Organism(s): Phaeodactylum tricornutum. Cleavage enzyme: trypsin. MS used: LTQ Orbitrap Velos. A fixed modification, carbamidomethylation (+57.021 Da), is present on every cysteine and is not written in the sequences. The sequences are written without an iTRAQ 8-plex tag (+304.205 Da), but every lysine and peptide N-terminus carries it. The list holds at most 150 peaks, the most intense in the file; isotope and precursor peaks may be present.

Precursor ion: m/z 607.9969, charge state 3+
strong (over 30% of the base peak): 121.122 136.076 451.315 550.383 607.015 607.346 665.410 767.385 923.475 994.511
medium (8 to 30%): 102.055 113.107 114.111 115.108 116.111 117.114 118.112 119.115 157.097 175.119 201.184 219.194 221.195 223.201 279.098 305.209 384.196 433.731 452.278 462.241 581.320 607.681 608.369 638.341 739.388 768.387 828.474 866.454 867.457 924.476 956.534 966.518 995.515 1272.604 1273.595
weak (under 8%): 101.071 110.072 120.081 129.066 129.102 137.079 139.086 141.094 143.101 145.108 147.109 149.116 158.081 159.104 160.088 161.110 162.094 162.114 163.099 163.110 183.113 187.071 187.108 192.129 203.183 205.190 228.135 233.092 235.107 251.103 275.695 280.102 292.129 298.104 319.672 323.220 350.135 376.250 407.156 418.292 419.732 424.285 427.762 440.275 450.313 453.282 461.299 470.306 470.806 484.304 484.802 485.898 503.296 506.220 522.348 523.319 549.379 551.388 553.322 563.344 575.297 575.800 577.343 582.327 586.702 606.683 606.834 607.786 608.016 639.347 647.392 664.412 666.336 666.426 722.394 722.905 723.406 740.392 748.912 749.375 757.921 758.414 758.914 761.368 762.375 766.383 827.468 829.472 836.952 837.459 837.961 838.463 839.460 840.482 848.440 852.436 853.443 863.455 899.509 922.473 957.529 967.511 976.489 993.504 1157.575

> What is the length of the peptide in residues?
11 residues.

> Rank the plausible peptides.
FEGEVGAYDVK - high, 99%

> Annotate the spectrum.
101.071: internal GA-CO
102.055: immonium E
113.107: reporter ion
114.111: reporter ion
115.108: reporter ion
116.111: reporter ion
117.114: reporter ion
118.112: reporter ion
119.115: reporter ion
121.122: reporter ion
129.066: internal GA
129.102: internal VG-CO
136.076: immonium Y
137.079: immonium Y M+1
157.097: internal VG
187.071: internal EG
228.135: internal VGA
235.107: internal AY
251.103: internal YD-CO
275.695: y2^2+
279.098: internal YD
280.102: internal YD M+1
292.129: internal GAY
305.209: cleaved tag
350.135: internal AYD
407.156: internal GAYD
424.285: a1
451.315: y1
452.278: b1
453.282: b1 M+1
550.383: y2
551.388: y2 M+1
553.322: a2
581.320: b2
582.327: b2 M+1
638.341: b3
639.347: b3 M+1
647.392: y3-H2O
665.410: y3
739.388: a4
740.392: a4 M+1
749.375: b4-H2O
767.385: b4
768.387: b4 M+1
828.474: y4
829.472: y4 M+1
838.463: a5
839.460: a5 M+1
848.440: b5-H2O
866.454: b5
867.457: b5 M+1
899.509: y5
923.475: b6
924.476: b6 M+1
956.534: y6
957.529: y6 M+1
966.518: a7
976.489: b7-H2O
994.511: b7
995.515: b7 M+1
1157.575: b8
1272.604: b9

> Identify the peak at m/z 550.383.
The ion at m/z 550.383 is y2, corresponding to the last 2 residues (VK), charge 1+.

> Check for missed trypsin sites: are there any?
None.

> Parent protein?
PsbP C-terminal domain-containing protein (PHATRDRAFT_48359, B7G6V4), residues 93 to 103.

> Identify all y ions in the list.
y1, y2, y3, y4, y5 and y6.